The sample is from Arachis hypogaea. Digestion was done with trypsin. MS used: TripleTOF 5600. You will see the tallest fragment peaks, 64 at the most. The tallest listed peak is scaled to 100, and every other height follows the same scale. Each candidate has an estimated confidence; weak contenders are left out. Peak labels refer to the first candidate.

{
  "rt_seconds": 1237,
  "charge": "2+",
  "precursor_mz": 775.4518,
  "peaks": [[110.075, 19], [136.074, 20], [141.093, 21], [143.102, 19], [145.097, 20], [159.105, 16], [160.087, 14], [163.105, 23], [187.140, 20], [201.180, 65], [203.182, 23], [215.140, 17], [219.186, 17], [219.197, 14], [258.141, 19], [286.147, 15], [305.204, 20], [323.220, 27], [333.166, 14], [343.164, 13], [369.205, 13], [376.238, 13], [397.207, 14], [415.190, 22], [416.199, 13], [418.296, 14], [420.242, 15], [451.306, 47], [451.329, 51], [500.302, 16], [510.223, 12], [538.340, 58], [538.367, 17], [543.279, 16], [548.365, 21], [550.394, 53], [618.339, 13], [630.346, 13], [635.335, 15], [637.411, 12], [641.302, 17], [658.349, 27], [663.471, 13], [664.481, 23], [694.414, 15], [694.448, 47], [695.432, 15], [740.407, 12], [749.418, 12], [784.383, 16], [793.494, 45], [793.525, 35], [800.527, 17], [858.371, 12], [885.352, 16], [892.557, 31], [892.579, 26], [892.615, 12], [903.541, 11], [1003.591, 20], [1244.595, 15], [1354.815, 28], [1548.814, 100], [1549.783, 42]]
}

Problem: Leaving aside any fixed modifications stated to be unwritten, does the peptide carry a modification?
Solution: Yes, it has an iTRAQ 8-plex tag on K12.

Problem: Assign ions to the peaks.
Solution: 538.340 y2 +SK(itraq8); 637.411 y3 +V; 694.448 y4 +G; 793.494 y5 +V; 892.579 y6 +V; 215.140 b2 +TL; 658.349 b6; 641.302 b6-17; 630.346 a6

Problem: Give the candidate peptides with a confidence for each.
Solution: TLTDNLVVGVSK(itraq8)
Conf.: confident, 98%
Alternatives: n/a